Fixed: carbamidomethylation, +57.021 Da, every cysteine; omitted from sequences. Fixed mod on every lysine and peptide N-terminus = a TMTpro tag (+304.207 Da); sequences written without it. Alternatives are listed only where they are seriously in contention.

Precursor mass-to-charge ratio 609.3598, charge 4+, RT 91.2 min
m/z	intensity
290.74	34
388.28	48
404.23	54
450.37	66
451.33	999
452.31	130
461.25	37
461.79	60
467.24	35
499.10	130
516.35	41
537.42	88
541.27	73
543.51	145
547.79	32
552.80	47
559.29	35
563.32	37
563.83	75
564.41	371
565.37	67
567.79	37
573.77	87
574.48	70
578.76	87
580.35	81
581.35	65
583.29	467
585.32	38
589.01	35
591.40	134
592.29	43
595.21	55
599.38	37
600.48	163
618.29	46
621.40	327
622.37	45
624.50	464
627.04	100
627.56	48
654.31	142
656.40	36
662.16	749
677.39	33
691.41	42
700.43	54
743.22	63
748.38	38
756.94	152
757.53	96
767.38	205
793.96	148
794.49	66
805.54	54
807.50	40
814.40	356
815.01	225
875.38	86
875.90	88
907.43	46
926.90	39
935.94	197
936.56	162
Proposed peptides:
1. FELKN[Deamidated]GTLDWGLK [95%]
Modified residues: deamidation on N5
Monoisotopic mass: 2433.4089 Da
Bonds covered: 7 of 12
Organism: Streptomyces formicae
Observed mass: 2433.410 Da
Stretches of unproven order: E2-T7
Fragment ions: y1 = 451.33; b2-H2O = 563.32; y2 = 564.41; y2 13C = 565.37; y3 = 621.40; y3 13C = 622.37; y12^3+ = 662.16; b7^2+ = 700.43; b8^2+ = 756.94; y4 = 807.50; b9^2+ = 814.40; b11^2+ = 935.94

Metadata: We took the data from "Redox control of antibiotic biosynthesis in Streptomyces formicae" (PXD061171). Taxon: Streptomyces formicae. Sample details: material: whole-cell biomass; medium: SFM agar; time: 5 days growth. Protease used: trypsin. Spectra were acquired by CID fragmentation; the instrument was Orbitrap Eclipse. Low-resolution MS/MS; allow 0.5 m/z on fragment masses.